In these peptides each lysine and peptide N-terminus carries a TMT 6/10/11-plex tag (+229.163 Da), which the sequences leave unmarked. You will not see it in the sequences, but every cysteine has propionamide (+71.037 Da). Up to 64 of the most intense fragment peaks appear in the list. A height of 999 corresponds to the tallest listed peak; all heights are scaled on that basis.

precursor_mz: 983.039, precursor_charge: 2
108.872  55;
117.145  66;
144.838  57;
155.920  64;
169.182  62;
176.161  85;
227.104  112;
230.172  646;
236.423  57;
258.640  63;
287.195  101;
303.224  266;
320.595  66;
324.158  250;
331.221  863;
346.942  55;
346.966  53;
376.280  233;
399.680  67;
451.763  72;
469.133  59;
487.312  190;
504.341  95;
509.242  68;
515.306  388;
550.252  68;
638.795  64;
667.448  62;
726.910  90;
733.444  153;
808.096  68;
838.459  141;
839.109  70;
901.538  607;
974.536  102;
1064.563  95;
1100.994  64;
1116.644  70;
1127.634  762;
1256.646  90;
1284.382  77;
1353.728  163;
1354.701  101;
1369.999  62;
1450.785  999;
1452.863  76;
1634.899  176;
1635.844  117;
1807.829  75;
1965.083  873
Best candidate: TPSPPEPEPAGTAQK
Match probability: 99%
Also possible: none in contention
Chemical formula: C81[13C]8H143N19[15N]2O28
Calculated monoisotopic mass: 1964.0621 Da
Cleavages seen: 8 of 14
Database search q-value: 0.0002
Protein match: Breast carcinoma-amplified sequence 1 homolog (Bcas1, Q80YN3)
Organism: Mus musculus
Residues the ladder does not order: P2-S3, P5-E6, P7-E8, P9-A10, G11-A13
Ions assigned: 1450.785 is y12, 1965.083 is precursor, 331.221 is b1, 1127.634 is y9, 230.172 is whole tag, 901.538 is y7, 515.306 is b3, 303.224 is a1, 324.158 is internal-PPE, 376.280 is y1, 487.312 is a3, 1634.899 is y14, 1353.728 is y11, 733.444 is y5, 838.459 is b6, 227.104 is internal-PE, 974.536 is precursor-NH3^2, 1064.563 is b8, 504.341 is y2, 550.252 is internal-PPEPE

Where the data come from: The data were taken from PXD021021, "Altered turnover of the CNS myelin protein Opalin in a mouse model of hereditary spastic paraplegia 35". This sample is of Mus musculus origin. Sample details: material: brain myelin; mixed conditions: wild type and FA2H knockout at 6, 13 and 17 months. The enzyme used for digestion was trypsin. Note that the instrument was LTQ Orbitrap Velos. These are deconvoluted peaks, so an ion of higher charge, the precursor included, can appear at its 1+ m/z.